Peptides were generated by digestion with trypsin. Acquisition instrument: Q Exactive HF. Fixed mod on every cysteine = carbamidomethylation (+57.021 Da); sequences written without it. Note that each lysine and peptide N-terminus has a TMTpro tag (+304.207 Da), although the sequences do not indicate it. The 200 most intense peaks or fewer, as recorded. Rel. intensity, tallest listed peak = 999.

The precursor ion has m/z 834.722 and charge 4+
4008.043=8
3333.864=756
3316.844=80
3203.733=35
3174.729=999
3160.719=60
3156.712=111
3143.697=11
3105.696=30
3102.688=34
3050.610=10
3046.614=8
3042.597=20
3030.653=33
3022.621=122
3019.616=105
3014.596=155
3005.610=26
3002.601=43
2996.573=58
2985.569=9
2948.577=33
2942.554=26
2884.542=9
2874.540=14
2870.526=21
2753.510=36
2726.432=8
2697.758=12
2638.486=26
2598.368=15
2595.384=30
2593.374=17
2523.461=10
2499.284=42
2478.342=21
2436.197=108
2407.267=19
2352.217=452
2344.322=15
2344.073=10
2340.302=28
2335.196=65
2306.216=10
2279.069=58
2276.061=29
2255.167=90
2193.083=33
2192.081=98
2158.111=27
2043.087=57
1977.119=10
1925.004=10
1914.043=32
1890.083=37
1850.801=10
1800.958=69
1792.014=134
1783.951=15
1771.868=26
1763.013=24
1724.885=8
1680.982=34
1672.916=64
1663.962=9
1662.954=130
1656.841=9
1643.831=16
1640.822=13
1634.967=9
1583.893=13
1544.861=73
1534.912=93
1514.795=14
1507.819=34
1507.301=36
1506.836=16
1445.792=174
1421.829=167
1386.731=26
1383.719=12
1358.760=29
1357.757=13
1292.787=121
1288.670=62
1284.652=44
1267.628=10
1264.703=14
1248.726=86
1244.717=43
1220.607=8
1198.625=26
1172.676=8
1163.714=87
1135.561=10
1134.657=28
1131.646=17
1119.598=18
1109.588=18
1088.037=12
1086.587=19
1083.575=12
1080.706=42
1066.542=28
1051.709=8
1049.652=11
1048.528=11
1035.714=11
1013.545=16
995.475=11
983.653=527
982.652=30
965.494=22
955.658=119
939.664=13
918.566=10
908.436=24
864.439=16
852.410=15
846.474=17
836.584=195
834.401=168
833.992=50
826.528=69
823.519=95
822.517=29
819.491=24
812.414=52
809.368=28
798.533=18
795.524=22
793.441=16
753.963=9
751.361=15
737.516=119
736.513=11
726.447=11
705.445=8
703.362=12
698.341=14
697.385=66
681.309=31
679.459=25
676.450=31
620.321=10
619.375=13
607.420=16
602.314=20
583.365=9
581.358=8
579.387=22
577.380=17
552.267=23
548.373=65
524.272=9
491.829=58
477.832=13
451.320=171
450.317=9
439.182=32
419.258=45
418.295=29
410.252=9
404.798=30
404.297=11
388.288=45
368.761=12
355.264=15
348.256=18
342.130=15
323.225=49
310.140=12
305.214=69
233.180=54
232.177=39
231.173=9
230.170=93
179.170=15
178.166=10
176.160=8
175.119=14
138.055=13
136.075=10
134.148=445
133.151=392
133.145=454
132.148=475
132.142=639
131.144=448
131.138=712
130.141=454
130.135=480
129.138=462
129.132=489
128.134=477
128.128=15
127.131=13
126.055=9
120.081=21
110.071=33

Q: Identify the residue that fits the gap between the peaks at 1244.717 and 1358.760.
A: It works out to 114.043, which fits asparagine (N) (residue mass 114.043).

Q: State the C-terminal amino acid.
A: That is lysine (K).

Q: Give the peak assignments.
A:
451.320: y1+ +K
697.385: y3+ +DM
812.414: y4+ +D
1244.717: y5+ +K
1358.760: y6+ +N
1445.792: y7+ +S
1544.861: y8+ +V
1672.916: y9+ +Q
737.516: b1+ +K
836.584: b2+ +V
983.653: b3+ +F
1080.706: b4+ +P
1292.787: b6+ +PD
1421.829: b7+ +E
1534.912: b8+ +I
1792.014: b10+ +EQ
1783.951: y10-H2O+
1013.545: y12-H2O++
2335.196: y15-H2O+
955.658: a3+
310.140: internal-PPD
342.130: internal-PDE
439.182: internal-PPDE
552.267: internal-PPDEI
681.309: internal-PPDEIE
120.081: F immonium
305.214: intact tag
127.131: reporter ion
128.128: reporter ion
128.134: reporter ion
129.132: reporter ion
129.138: reporter ion
130.135: reporter ion
130.141: reporter ion
131.138: reporter ion
131.144: reporter ion
132.142: reporter ion
132.148: reporter ion
133.145: reporter ion
133.151: reporter ion
134.148: reporter ion

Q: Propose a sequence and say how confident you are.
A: KVFPPDEIEQVSNKDDMK
Estimated probability: 0.99
Competing matches: none